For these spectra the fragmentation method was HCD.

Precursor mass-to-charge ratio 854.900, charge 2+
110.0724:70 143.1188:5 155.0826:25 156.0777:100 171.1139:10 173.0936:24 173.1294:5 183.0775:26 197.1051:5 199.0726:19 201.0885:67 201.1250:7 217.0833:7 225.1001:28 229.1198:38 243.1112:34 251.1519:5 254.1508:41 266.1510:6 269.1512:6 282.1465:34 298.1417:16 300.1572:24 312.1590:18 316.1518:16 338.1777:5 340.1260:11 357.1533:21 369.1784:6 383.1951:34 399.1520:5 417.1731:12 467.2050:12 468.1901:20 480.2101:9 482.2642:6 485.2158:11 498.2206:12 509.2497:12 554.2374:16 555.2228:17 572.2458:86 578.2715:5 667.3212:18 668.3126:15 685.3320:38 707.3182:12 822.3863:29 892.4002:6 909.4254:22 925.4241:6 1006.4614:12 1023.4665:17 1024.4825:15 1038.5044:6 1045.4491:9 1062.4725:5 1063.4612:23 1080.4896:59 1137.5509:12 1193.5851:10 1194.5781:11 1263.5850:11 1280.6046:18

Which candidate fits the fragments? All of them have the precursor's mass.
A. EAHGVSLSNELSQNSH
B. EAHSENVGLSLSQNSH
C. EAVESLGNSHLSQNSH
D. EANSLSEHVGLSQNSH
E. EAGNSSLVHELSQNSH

C: EAVESLGNSHLSQNSH. Compare the matched b and y ions: 9 for A, 9 for B, 16 for C, 9 for D and 9 for E.

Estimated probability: 99%
Peak identities: 110.07 (imm. H), 143.12 (AV-CO internal), 156.08 (y1), 171.11 (AV internal), 173.09 (a2), 173.13 (SL-CO internal), 183.08 (b2-H2O), 199.07 (ES-H2O internal), 201.09 (b2), 201.13 (SL internal), 217.08 (ES internal), 225.10 (y2-H2O), 229.12 (VE internal), 243.11 (y2), 251.15 (HL internal), 282.15 (b3-H2O), 298.14 (VES-H2O internal), 300.16 (b3), 316.15 (VES internal), 340.13 (y3-NH3), 357.15 (y3), 417.17 (SQNS internal), 467.21 (y4-H2O), 468.19 (y4-NH3), 485.22 (y4), 498.22 (b5-H2O), 554.24 (y5-H2O), 555.22 (y5-NH3), 572.25 (y5), 667.32 (y6-H2O), 668.31 (y6-NH3), 685.33 (y6), 822.39 (y7), 892.40 (y8-NH3), 909.43 (y8), 1006.46 (b10-H2O), 1023.47 (y9), 1024.48 (b10), 1062.47 (y10-H2O), 1063.46 (y10-NH3), 1080.49 (y10), 1137.55 (b11), 1193.59 (y11), 1194.58 (y11 iso1), 1263.59 (y12-NH3), 1280.60 (y12)